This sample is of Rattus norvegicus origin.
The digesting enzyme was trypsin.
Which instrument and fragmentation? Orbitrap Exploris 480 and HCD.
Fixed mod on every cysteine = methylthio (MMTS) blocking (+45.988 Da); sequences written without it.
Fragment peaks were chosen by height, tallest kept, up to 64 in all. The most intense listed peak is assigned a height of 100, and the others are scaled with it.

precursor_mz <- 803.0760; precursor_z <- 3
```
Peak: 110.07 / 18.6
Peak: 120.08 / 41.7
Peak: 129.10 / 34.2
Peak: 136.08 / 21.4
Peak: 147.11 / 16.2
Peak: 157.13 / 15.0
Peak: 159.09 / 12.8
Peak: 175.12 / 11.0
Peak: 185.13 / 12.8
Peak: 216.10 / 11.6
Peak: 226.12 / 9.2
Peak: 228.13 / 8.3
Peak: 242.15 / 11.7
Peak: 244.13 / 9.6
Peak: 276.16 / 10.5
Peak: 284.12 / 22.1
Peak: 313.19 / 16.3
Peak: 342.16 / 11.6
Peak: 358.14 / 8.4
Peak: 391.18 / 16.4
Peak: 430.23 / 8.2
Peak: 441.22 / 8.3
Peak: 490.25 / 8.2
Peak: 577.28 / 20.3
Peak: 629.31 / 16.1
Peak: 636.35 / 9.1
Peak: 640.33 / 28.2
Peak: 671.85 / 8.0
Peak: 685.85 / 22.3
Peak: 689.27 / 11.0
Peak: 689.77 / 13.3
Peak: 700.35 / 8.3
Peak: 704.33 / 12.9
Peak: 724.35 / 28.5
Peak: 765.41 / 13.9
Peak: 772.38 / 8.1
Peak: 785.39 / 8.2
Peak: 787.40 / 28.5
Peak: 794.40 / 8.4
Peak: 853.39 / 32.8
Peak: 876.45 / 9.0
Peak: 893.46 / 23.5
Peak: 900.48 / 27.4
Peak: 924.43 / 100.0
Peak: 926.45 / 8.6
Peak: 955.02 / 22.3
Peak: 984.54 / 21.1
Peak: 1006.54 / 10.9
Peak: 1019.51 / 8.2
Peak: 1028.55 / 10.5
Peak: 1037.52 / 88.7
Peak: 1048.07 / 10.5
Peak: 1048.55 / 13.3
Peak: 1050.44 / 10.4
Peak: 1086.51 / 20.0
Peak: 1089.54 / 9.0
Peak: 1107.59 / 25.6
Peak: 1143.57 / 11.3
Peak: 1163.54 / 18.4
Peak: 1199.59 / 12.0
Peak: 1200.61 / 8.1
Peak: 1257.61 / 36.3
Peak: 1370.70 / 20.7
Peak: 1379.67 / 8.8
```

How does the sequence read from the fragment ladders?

Since the precursor at m/z 803.0760 has charge 3+, its neutral mass is 2406.206 Da.

Reading from the C-terminal end, the y series starts at water plus a proton (19.018):
y1 147.11: +128.09 = K
y2 276.16: +129.05 = E
y3 391.18: +115.02 = D
y4 490.25: +99.07 = V
y5 577.28: +87.03 = S
y6 724.35: +147.07 = F
y7 853.39: +129.04 = E
y8 924.43: +71.04 = A
y9 1037.52: +113.09 = L/I
y 1379.67: +342.15 = an unread stretch
From: last y ion; to: whole peptide (MH+); difference: 1027.54 = an unread stretch

We read the b series from the N-terminus, starting from a proton (1.007):
b2 244.13: +243.12 = a gap (could be D + K, or R + S, in either order)
b 640.33: +396.20 = an unread stretch
b 787.40: +147.07 = F
b 900.48: +113.08 = L/I
b 1028.55: +128.07 = Q
b 1143.57: +115.02 = D
b 1257.61: +114.04 = N
b 1370.70: +113.09 = L/I

Sequence with mass gaps: <gap 243.12><gap 396.20>FLQDNLLAEFSVDEK. L stands for leucine or isoleucine, which have the same mass.

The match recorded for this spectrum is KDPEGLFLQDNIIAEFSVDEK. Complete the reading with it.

The gap of 243.12 is KD, calculated 243.122.
The gap of 396.20 is PEGL, calculated 396.201.
Its calculated mass is 2406.195 Da, and the precursor gives 2406.206.

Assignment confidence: 99%
Peak assignments:
- Imm-F, 120.08
- y1-H2O, 129.10
- y1, 147.11
- int. IA-CO, 157.13
- int. IA, 185.13
- b2-H2O, 226.12
- int. NI, 228.13
- int. LQ, 242.15
- b2, 244.13
- y2, 276.16
- int. PEG, 284.12
- a3, 313.19
- int. QDN, 358.14
- y3, 391.18
- y4, 490.25
- y5, 577.28
- b11^2+, 629.31
- b6, 640.33
- b12^2+, 685.85
- y6, 724.35
- b7, 787.40
- y7, 853.39
- b8, 900.48
- y8, 924.43
- y9-H2O, 1019.51
- b9, 1028.55
- y9, 1037.52
- b10, 1143.57
- b11, 1257.61
- b12, 1370.70
- y12, 1379.67